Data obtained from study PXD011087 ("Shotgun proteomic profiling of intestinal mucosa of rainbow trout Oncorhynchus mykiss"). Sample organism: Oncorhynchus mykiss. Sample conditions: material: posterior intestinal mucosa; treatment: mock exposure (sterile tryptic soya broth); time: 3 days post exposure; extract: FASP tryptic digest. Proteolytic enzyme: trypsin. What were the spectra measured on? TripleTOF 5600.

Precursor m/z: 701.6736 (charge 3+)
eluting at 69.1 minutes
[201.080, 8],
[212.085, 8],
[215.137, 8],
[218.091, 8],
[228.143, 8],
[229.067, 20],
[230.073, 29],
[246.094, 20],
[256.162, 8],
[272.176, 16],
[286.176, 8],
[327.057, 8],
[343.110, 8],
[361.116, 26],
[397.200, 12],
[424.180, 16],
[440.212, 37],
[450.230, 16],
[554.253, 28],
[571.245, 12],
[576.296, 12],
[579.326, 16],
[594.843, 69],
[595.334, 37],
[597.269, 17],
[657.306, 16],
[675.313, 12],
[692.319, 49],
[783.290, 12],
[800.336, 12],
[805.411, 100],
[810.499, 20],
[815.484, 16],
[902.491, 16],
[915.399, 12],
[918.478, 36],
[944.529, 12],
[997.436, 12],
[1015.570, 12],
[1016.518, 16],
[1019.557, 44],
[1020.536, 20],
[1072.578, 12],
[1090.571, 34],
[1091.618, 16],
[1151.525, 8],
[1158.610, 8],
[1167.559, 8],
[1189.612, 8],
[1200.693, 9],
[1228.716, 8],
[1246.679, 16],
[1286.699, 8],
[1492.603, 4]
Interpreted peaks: 229.067 is b2-NH3+ | 246.094 is b2+ | 286.176 is ATL internal | 343.110 is b3-H2O+ | 361.116 is b3+ | 440.212 is DPLN internal | 554.253 is PLNDN internal | 571.245 is b5+ | 595.334 is y11++ | 692.319 is y6+ | 783.290 is b7-NH3+ | 800.336 is b7+ | 805.411 is y7+ | 918.478 is y8+ | 1072.578 is y10-H2O+ | 1090.571 is y10+
Putative IDs:
1) NMDPLNDNVATLLNQSTDK | confident, 99%
PTMs: none
Elemental formula: C86H143N25O34S
Theoretical neutral mass: 2101.9950 Da
Precursor mass error: +1.9 ppm
Explained intensity: 44%
Backbone bonds with an ion: 9 of 18
Order not shown by the fragments: N1-M2, P4-L5, N6-D7, A10-T11, N14-K19